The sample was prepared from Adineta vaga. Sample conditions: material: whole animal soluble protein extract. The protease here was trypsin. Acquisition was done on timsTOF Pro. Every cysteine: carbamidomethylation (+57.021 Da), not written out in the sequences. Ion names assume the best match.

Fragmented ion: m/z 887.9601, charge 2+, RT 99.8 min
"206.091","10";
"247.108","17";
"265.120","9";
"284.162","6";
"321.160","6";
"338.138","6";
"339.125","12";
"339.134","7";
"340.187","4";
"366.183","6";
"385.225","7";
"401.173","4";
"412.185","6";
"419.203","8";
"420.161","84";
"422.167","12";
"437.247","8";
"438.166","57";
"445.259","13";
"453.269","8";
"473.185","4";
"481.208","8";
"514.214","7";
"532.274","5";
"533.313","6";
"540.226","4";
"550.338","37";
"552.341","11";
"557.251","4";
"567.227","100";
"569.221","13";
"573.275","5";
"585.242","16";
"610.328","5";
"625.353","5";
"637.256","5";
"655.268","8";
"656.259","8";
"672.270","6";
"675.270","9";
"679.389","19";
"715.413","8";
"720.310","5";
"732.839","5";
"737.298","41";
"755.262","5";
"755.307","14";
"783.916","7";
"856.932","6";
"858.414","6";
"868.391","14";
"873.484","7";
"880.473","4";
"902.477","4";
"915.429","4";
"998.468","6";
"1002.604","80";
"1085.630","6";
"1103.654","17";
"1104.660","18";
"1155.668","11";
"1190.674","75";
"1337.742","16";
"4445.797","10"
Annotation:
* 437.247 = y3
* 550.338 = y4
* 679.389 = y5
* 445.259 = y7(2+)
* 1002.604 = y8
* 1103.654 = y9
* 1190.674 = y10
* 1337.742 = y11
* 438.166 = b3
* 585.242 = b4
* 672.270 = b5
* 321.160 = y2-17
* 533.313 = y4-17
* 1085.630 = y9-18
* 420.161 = b3-18
* 567.227 = b4-18
* 755.307 = b6-18
* 868.391 = b7-18
* 247.108 = int. YT-18
* 265.120 = int. YT
* 340.187 = int. PIE
* 412.185 = int. YTF
* 453.269 = int. LPIE
* 552.341 = int. PIELV
* 1104.660 = y9 isotope
Putative peptide: [Acetyl]-MYTFSTLPIELVYR
Estimated confidence: 0.99
Mods: acetylation on the N-terminus; Molecular formula: C84H127N17O23S; Calculated monoisotopic mass: 1773.9011 Da; Precursor mass error: +2.5 ppm; Explained intensity: 69%; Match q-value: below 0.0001; From protein: Leucine rich repeat containing protein (D4NWE0); Position in protein: 1-14; Observed mass: 1773.906 Da